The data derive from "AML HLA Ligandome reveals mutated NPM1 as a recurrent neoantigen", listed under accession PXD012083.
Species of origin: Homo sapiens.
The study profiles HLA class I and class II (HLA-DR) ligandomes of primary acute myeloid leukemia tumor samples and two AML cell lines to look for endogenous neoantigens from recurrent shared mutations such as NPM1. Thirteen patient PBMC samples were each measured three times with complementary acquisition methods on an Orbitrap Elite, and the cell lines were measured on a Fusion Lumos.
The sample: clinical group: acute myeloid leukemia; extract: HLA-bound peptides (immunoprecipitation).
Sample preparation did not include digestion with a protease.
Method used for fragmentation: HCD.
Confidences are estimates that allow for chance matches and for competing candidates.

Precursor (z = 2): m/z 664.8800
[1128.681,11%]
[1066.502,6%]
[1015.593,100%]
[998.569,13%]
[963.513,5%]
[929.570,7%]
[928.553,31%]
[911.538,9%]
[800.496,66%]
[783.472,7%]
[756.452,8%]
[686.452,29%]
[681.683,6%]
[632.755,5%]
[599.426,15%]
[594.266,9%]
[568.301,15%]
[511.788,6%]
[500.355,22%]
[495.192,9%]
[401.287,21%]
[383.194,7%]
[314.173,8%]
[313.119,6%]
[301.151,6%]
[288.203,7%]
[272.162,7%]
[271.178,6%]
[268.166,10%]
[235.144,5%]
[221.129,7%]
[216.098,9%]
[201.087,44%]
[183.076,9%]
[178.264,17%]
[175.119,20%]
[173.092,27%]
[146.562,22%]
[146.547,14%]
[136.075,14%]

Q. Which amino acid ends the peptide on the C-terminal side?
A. Arginine, written R.

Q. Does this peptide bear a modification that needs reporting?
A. No, nothing to report.

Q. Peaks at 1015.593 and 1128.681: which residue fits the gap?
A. The observed gap, 113.088, agrees with the residue mass of leucine or isoleucine (L/I), 113.084.

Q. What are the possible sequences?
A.
- EAISQNSVVIIR	almost certain

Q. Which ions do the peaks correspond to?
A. a(2) 173.092, y(1) 175.119, b(2)-H2O 183.076, b(2) 201.087, internal-SQ 216.098, y(2)-NH3 271.178, internal-AIS 272.162, y(2) 288.203, internal-NSV 301.151, b(3) 314.173, b(4)-H2O 383.194, y(3) 401.287, y(4) 500.355, y(5) 599.426, y(6) 686.452, y(7)-NH3 783.472, y(7) 800.496, y(8)-NH3 911.538, y(8) 928.553, y(9)-NH3 998.569, y(9) 1015.593, y(10) 1128.681